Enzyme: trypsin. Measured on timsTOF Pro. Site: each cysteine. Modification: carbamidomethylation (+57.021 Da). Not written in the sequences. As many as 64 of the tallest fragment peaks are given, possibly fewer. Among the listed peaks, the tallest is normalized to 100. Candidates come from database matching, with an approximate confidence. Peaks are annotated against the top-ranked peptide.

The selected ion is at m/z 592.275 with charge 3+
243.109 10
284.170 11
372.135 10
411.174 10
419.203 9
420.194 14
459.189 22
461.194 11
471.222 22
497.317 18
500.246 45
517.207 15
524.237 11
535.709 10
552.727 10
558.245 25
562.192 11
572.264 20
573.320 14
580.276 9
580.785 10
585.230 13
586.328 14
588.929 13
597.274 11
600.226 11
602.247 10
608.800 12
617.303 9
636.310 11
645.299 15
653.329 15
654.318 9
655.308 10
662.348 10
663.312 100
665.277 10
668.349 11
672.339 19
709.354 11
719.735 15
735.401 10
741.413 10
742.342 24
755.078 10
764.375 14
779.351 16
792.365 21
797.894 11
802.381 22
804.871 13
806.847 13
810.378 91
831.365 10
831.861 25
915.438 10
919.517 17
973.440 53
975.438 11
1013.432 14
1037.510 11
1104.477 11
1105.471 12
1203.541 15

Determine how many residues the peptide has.
14 residues long.

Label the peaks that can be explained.
- y2, 284.170
- y4, 500.246
- y5, 663.312
- y6, 810.378
- y7, 973.440
- y8, 1104.477
- y9, 1203.541
- y13²⁺, 831.365
- b5, 572.264
- b7, 802.381
- y5-H2O, 645.299
- y6-H2O, 792.365
- y12-NH3²⁺, 779.351
- b6-H2O, 653.329
- b6-NH3, 654.318
- internal QN, 243.109
- internal QNEV, 471.222
- internal YSEH, 517.207
- y8+i, 1105.471

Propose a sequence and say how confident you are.
LSQNEVMYFYSEHK [firm, 99%]

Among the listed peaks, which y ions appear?
y2, y4, y5, y6, y7, y8, y9 and y13.

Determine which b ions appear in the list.
b5 and b7.

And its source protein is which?
DM10 domain-containing protein (XAT740_LOCUS12439, A0A814FQL9, Adineta ricciae), residues 340 to 353 (shared; other genes: 4).